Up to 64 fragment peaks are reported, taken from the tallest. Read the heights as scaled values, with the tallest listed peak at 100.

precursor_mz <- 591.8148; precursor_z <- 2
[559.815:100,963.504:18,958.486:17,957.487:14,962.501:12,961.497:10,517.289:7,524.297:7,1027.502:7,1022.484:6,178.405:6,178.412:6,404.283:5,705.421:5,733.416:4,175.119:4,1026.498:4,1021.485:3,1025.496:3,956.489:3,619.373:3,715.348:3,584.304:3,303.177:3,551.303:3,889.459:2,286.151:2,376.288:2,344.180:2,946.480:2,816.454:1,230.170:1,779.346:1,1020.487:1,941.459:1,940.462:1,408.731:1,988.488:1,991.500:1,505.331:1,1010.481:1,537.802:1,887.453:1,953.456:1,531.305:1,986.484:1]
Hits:
1. [+304.2071]-VTNNM[+15.9949]QR | highly likely
Chemical formula: C41[13C]7H84N14[15N]2O16S | Monoisotopic mass: 1181.6147 Da | Error: +0.3 ppm | Bond coverage: 6 of 6 | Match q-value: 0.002 | From protein: Integrin beta-4 (ITGB4, P16144) | Position in protein: 794-800 | Organism: Homo sapiens | Neutral mass: 1181.615 Da
Ion assignments:
| m/z | ion |
|---|---|
| 175.119 | y1 |
| 286.151 | y2-NH3 |
| 303.177 | y2 |
| 376.288 | a1 |
| 404.283 | b1 |
| 505.331 | b2 |
| 559.815 | prec-CH4SO++ |
| 619.373 | b3 |
| 705.421 | a4 |
| 715.348 | y6-CH4SO |
| 733.416 | b4 |
| 779.346 | y6 |
| 816.454 | b5-CH4SO |

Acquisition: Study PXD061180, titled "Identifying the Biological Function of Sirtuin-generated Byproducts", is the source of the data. This one is from Homo sapiens. Sample conditions: strain: HCT116; material: cell lysate; extract: soluble fraction after 48-58 °C heat gradient; multiplexed treatments: water control, O-acetyl-ADP-ribose, ADP-ribose, nicotinamide, NAD, AMP (1 mM each). Proteolytic enzyme: trypsin. The spectra come from Orbitrap Fusion Lumos, and fragmentation was by HCD.